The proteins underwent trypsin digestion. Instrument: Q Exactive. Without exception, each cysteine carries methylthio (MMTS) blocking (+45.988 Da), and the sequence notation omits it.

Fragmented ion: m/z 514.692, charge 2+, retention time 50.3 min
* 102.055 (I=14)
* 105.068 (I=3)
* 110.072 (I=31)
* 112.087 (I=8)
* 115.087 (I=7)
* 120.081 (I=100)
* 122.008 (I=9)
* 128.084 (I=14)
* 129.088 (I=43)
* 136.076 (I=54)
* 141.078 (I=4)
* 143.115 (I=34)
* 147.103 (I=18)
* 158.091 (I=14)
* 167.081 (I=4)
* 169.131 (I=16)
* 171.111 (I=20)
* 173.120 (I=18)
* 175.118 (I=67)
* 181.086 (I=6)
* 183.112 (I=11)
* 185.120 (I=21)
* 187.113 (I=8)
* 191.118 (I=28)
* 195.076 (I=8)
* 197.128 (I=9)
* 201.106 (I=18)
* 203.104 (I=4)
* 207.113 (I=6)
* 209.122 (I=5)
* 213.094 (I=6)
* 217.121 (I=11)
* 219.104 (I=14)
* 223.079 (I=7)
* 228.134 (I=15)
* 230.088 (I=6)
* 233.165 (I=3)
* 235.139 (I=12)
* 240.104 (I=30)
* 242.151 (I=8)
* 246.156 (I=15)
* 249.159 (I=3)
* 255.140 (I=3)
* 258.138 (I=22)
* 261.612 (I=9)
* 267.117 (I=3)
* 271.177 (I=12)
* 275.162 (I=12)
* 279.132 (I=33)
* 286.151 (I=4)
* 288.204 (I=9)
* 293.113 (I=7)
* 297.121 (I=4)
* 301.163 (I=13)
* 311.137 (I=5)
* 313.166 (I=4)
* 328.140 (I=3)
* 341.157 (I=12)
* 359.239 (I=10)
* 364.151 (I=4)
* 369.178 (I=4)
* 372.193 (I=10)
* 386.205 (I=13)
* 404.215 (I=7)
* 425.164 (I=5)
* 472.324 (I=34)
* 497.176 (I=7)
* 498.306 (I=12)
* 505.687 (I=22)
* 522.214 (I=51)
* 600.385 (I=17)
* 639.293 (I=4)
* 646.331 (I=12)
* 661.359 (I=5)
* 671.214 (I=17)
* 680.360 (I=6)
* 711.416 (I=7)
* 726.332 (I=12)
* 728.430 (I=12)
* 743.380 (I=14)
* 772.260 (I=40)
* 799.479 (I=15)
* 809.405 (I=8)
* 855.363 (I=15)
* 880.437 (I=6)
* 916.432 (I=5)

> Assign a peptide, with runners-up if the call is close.
QQTCPTCR
Confidence: fairly high

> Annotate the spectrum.
175.118 (y1), 522.214 (y4), 772.260 (y6), 505.687 (precursor-H2O²⁺), 671.214 (y5), 158.091 (y1-NH3), 261.612 (y4²⁺), 112.087 (imm. R-NH3), 425.164 (y3)

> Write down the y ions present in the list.
y1, y3, y4, y5 and y6.

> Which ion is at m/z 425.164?
That peak, m/z 425.164, is y3: the last 3 residues (TCR), charge 1+.